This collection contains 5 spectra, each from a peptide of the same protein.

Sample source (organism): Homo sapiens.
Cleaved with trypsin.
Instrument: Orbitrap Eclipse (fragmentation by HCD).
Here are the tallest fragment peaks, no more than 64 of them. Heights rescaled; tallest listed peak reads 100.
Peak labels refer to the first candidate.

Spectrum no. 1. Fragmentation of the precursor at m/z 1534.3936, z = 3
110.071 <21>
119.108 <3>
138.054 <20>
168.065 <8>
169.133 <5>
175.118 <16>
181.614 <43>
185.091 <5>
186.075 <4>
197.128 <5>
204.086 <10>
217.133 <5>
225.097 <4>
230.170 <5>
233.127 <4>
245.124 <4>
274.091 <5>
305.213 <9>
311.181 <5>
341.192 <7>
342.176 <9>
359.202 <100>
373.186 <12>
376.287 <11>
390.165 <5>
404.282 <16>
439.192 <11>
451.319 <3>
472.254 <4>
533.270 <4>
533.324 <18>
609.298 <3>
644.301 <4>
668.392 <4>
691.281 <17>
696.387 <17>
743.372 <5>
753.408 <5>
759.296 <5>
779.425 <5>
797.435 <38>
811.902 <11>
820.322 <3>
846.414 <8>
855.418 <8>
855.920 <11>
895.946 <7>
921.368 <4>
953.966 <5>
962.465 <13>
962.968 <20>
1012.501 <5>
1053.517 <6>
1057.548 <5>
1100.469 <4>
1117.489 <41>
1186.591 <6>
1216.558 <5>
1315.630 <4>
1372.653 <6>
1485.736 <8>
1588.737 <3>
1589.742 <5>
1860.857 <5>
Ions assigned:
* 359.202 = y3
* 1117.489 = y10
* 797.435 = b4
* 110.071 = imm. H
* 962.968 = b14²⁺ M+1
* 533.324 = b2
* 691.281 = y6
* 696.387 = b3
* 175.118 = y1
* 404.282 = b1
* 962.465 = b14²⁺
* 373.186 = internal PFQ
* 811.902 = b11²⁺
* 855.920 = b12²⁺ M+1
* 439.192 = internal HSVD
* 376.287 = a1
* 305.213 = intact tag
* 342.176 = y3-NH3
* 846.414 = b12-H2O²⁺
* 855.418 = b12²⁺
* 1485.736 = b10
* 895.946 = b13-H2O²⁺
* 341.192 = y3-H2O
* 1186.591 = b7
* 1372.653 = b9
* 1053.517 = b16-H2O²⁺
* 169.133 = internal PV-CO
* 197.128 = internal PV
* 390.165 = internal PYE
* 1216.558 = y11
* 1057.548 = b6
* 1589.742 = y14 M+1
* 185.091 = internal SP
* 779.425 = b4-H2O
* 225.097 = internal HS
* 644.301 = internal PSSPFQ
* 668.392 = a3
* 472.254 = internal PFQV
* 1315.630 = b8
* 921.368 = y8
* 245.124 = y2-NH3
* 1100.469 = y10-NH3
* 820.322 = y7
* 1588.737 = y14
Plausible peptides:
1. (tmtpro)-VEYTPYEEGLHSVDVTYDGSPVPSSPFQVPVTEGC(cam)DPSR | very strong

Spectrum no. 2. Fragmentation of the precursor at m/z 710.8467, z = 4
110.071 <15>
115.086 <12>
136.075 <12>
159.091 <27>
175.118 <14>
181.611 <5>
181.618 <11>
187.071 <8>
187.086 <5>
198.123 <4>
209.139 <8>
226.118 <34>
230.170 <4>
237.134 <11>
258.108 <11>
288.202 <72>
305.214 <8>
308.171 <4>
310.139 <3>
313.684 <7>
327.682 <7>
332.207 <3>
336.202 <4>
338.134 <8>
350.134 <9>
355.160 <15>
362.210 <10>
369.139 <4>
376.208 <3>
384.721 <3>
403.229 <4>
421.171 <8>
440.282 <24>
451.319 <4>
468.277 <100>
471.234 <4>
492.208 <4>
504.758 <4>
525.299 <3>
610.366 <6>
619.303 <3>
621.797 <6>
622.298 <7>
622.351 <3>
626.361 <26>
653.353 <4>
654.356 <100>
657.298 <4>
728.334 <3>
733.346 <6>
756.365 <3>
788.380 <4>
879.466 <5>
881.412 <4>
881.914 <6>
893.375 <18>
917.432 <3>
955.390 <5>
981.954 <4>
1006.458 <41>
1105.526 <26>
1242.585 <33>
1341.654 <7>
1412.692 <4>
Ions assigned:
* 468.277 = b1
* 654.356 = b2
* 288.202 = y2
* 1006.458 = y8
* 226.118 = internal PQ
* 1242.585 = y10
* 159.091 = imm. W
* 1105.526 = y9
* 626.361 = a2
* 440.282 = a1
* 893.375 = y7
* 110.071 = imm. H
* 355.160 = internal PQE
* 175.118 = y1
* 136.075 = imm. Y
* 237.134 = internal VH
* 258.108 = internal QE
* 350.134 = internal GEY
* 209.139 = internal VH-CO
* 305.214 = intact tag
* 187.071 = internal GE
* 421.171 = internal AGEY
* 622.298 = y10²⁺ M+1
* 1341.654 = y11
* 733.346 = y6
* 621.797 = y10²⁺
* 881.914 = y15²⁺ M+1
* 879.466 = b4
* 198.123 = internal PQ-CO
* 403.229 = y3
* 881.412 = y15²⁺
* 308.171 = internal AVH
* 788.380 = y13²⁺
* 336.202 = internal VHV
* 471.234 = internal YAVH
* 1412.692 = y12
* 619.303 = y5
Plausible peptides:
1. (tmtpro)-YWPQEAGEYAVHVLC(cam)NSEDIR | very strong

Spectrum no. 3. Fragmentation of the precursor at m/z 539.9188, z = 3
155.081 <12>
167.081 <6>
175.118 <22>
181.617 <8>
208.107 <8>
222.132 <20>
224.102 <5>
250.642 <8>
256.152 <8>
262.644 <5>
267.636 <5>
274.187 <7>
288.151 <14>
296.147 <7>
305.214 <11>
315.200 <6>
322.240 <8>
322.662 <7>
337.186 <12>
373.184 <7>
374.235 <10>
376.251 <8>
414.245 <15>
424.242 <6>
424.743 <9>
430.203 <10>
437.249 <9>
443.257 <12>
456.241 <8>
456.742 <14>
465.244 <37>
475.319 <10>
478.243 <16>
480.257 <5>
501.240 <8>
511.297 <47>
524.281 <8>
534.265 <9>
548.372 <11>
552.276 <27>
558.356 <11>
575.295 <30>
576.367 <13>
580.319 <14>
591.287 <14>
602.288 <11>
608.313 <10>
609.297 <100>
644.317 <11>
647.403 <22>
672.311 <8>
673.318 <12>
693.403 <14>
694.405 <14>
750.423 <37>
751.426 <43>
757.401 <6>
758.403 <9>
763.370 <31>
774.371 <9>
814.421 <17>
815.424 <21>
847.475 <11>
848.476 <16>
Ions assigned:
* 609.297 = b3
* 511.297 = y5-CH4SO
* 465.244 = b1
* 763.370 = b5
* 575.295 = y5
* 552.276 = b2
* 175.118 = y1
* 814.421 = y8-H3PO4
* 478.243 = y4
* 414.245 = y4-CH4SO
* 288.151 = y5²⁺
* 591.287 = b3-H2O
* 305.214 = intact tag
* 644.317 = y6-H3PO4
* 534.265 = b2-H2O
* 437.249 = a1
* 524.281 = a2
* 456.241 = y9-H3PO4²⁺
* 256.152 = y5-CH4SO²⁺
* 274.187 = y2
* 322.662 = y6-H3PO4²⁺
* 757.401 = y7-H3PO4
Plausible peptides:
1. (tmtpro)-C(cam)SGPGLS(ph)PGM(ox)VR | very strong

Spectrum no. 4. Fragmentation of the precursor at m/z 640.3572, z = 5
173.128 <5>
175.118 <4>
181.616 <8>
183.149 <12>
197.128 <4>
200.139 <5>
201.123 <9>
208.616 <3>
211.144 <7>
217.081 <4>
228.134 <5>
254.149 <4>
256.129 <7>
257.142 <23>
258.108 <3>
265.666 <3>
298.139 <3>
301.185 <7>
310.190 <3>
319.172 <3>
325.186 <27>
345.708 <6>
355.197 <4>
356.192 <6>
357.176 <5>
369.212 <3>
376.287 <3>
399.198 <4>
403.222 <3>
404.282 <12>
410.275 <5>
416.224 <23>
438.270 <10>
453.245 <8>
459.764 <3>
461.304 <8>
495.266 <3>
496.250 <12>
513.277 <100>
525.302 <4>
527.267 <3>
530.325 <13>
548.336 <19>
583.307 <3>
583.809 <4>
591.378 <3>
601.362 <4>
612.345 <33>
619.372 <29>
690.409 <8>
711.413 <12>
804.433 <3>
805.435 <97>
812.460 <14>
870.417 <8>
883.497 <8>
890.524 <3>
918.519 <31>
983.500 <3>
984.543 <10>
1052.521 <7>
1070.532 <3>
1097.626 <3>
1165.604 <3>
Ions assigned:
* 513.277 = y5
* 805.435 = b6
* 612.345 = y6
* 918.519 = b7
* 619.372 = b4
* 325.186 = internal PIN
* 257.142 = y5²⁺
* 416.224 = y4
* 548.336 = b3
* 812.460 = y8
* 530.325 = b3-H2O
* 183.149 = internal IP-CO
* 404.282 = b1
* 711.413 = y7
* 496.250 = y5-NH3
* 438.270 = internal IPIN
* 984.543 = y10
* 201.123 = internal IS
* 690.409 = b5
* 883.497 = y9
* 461.304 = b2
* 211.144 = internal IP
* 173.128 = internal IS-CO
* 200.139 = internal IN-CO
* 228.134 = internal IN
* 175.118 = y1
* 197.128 = internal VP
* 217.081 = internal SE
* 525.302 = internal PINIS
* 601.362 = b4-H2O
* 399.198 = y4-NH3
* 208.616 = y4²⁺
* 495.266 = y5-H2O
* 1097.626 = y11
* 258.108 = internal AAD
* 319.172 = y3
* 376.287 = a1
* 591.378 = a4
* 890.524 = a7
Plausible peptides:
1. (tmtpro)-VGSAADIPINISETDLSLLTATVVPPSGR | very strong

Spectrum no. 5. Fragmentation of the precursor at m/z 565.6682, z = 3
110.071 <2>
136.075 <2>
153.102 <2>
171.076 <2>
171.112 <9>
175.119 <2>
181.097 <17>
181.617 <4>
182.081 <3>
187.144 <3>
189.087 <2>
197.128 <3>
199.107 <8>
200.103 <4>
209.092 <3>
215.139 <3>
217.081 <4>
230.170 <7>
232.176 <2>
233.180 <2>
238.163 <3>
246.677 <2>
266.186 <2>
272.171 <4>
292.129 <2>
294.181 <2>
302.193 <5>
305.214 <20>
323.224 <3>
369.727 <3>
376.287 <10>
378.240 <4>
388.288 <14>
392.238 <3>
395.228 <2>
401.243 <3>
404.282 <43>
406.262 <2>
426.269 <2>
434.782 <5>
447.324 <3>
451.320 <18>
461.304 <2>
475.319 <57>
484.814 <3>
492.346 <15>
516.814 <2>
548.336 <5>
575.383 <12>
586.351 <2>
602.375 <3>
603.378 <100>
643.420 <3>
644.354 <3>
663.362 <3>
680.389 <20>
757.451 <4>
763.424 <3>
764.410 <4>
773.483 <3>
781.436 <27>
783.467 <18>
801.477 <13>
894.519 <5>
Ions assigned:
* 603.378 = b3
* 475.319 = b2
* 404.282 = b1
* 781.436 = y4
* 680.389 = y3
* 305.214 = intact tag
* 451.320 = y1
* 783.467 = b5-H2O
* 181.097 = internal PT-H2O
* 801.477 = b5
* 575.383 = a3
* 376.287 = a1
* 171.112 = internal PT-CO
* 199.107 = internal PT
* 894.519 = y5
* 548.336 = y2-NH3
* 200.103 = internal AQ
* 217.081 = internal TD
* 764.410 = y4-NH3
* 663.362 = y3-NH3
* 215.139 = internal TI
* 187.144 = internal TI-CO
* 773.483 = a5
* 447.324 = a2
* 197.128 = internal TI-H2O
* 763.424 = y4-H2O
* 189.087 = internal TD-CO
* 586.351 = b3-NH3
Plausible peptides:
1. (tmtpro)-VAQPTITDNK(tmtpro) | very strong

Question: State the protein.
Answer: Filamin-A (FLNA, P21333).